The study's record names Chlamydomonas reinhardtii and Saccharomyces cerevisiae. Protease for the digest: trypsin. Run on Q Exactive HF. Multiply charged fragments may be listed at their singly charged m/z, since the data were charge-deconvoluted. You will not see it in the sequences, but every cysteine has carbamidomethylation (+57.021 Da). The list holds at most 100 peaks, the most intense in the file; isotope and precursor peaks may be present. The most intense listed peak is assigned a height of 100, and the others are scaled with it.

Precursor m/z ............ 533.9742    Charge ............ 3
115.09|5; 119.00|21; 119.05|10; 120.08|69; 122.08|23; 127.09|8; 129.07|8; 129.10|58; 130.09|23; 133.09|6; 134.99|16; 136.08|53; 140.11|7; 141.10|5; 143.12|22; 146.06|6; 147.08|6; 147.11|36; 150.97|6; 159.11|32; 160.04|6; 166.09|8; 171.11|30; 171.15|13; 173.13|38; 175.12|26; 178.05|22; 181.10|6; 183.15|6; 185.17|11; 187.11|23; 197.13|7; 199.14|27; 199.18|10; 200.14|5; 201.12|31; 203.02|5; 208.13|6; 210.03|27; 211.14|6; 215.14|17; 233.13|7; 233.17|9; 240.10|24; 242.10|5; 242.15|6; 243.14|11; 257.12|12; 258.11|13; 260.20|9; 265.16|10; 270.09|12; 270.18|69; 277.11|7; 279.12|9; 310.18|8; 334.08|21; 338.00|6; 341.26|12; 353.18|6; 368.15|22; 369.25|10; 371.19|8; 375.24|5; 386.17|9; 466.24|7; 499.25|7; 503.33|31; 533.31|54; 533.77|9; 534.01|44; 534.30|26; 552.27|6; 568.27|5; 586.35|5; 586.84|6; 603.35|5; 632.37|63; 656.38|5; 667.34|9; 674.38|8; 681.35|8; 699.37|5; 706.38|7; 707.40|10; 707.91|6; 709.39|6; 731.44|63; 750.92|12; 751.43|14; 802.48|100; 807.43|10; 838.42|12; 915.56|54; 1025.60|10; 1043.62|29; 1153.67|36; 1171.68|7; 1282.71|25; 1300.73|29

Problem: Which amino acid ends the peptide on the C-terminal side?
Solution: It is lysine (K).

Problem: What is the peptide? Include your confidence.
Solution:
- VSIEQQLAVESIRK - 99%

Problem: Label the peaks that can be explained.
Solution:
y1-H2O	129.10
y1-NH3	130.09
y1	147.11
a2	159.11
b2	187.11
y3-NH3 2+	200.14
int(IEQ-H2O)	353.18
int(EQQ-H2O)	368.15
int(IEQ)	371.19
int(EQQ)	386.17
int(IEQQ)	499.25
y4	503.33
y10 2+	586.35
y5	632.37
b6-H2O	667.34
y12 2+	707.40
y6	731.44
y13 2+	750.92
y13 2+ iso1	751.43
y7	802.48
y8	915.56
y9	1043.62
y10-H2O	1153.67
y10	1171.68
y11-H2O	1282.71
y11	1300.73

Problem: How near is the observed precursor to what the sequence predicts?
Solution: Calculated m/z 533.9737 implies an error of +1.0 ppm.